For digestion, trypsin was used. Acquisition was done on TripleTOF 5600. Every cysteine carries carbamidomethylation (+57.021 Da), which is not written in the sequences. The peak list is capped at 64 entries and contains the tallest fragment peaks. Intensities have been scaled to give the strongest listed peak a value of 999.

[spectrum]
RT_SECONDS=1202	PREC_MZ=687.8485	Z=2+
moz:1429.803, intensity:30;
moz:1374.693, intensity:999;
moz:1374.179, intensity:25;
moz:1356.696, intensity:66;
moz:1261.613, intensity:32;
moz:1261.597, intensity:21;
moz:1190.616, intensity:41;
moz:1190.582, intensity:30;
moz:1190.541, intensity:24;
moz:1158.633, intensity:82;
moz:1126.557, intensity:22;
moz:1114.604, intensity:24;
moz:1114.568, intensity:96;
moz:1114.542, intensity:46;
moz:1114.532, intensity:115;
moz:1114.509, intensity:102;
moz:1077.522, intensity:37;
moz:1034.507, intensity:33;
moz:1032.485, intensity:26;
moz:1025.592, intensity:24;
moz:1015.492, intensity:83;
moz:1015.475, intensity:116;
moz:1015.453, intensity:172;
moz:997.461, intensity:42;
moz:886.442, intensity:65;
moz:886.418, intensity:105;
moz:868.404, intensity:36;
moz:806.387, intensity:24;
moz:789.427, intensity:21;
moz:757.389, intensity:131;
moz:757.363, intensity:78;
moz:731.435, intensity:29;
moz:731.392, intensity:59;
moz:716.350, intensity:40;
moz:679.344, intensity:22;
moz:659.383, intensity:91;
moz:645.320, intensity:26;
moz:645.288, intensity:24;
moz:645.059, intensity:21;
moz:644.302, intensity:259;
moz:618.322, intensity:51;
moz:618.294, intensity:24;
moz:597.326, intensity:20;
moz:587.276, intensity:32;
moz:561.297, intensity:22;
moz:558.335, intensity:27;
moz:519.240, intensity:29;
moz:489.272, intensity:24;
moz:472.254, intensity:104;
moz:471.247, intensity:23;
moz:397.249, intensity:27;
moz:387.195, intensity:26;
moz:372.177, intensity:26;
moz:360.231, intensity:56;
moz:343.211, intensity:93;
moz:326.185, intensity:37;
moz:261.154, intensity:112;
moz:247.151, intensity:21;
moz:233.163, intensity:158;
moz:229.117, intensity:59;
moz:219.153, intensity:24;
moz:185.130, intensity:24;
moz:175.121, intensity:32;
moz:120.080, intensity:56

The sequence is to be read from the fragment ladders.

Converting the precursor at m/z 687.8485 (2+) to neutral mass gives 1373.682 Da.

y series, read from the C-terminus, starting from water plus a proton (19.018):
y1 175.121: +156.103 = R
y3 343.211: +168.090 = a gap that could be A + P
y4 472.254: +129.043 = E
y5 587.276: +115.022 = D
y6 644.302: +57.026 = G
y7 757.389: +113.087 = L/I
y9 1015.475: +258.086 = maybe E + E
y10 1114.542: +99.067 = V
y11 1261.613: +147.071 = F
Gap from the last y ion to MH+: 113.08 = L/I

b ladder, starting at 1.007 for a proton, read from the N-terminus:
b 360.231: +359.224 = residues left unassigned
b 489.272: +129.041 = E
b 618.322: +129.050 = E
b 731.392: +113.070 = L/I
b 1032.485: +301.093 = a gap that could be D + W
What remains between the final b ion and the whole peptide (MH+, less water)? 324.19 = residues left unassigned

The steps fix LFVEELGDE[168.090]R, where a mass stands for residues that they leave open. Each L may be isoleucine.

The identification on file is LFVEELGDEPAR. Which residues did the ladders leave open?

Gap 168.090 -> PA (168.090)
The peptide's calculated mass is 1373.683 Da.

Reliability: very strong
Peak assignments: 120.080: immonium F; 175.121: y1; 233.163: a2; 326.185: y3-NH3; 343.211: y3; 360.231: b3; 372.177: internal EEL; 471.247: internal VEEL; 472.254: y4; 489.272: b4; 587.276: y5; 618.322: b5; 644.302: y6; 679.344: p-NH3++; 731.392: b6; 757.389: y7; 997.461: y9-H2O; 1015.475: y9; 1032.485: b9; 1114.542: y10; 1261.613: y11; 1374.693: p